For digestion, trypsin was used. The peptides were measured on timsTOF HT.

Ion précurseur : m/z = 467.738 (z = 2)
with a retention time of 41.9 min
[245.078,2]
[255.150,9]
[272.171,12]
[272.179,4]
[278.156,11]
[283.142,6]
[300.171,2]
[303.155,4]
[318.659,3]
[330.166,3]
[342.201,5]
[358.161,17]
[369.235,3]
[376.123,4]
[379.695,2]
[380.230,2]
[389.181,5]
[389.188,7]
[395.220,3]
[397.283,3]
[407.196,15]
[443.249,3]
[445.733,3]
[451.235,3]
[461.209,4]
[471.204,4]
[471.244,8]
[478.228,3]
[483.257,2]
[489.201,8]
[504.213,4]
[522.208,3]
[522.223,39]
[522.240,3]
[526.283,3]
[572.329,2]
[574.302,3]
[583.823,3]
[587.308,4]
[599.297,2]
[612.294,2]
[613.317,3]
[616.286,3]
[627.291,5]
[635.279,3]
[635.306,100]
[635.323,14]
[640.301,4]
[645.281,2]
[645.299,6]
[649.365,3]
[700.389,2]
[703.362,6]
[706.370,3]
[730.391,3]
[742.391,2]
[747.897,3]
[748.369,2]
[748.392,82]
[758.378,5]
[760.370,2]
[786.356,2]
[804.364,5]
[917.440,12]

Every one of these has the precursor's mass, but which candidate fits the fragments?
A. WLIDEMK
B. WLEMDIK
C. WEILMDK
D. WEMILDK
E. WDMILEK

A, WLIDEMK. Matched b and y ions stand at 6 for A, 3 for B, 1 for C, 1 for D and 1 for E.

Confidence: 99%
Marked peaks:
int DE: 245.078
a2: 272.179
y2: 278.156
b2: 300.171
int LID: 342.201
int IDE: 358.161
y3-H2O: 389.188
y3: 407.196
int LIDE: 471.244
int IDEM: 489.201
y4-H2O: 504.213
y4: 522.223
y5: 635.306
y6: 748.392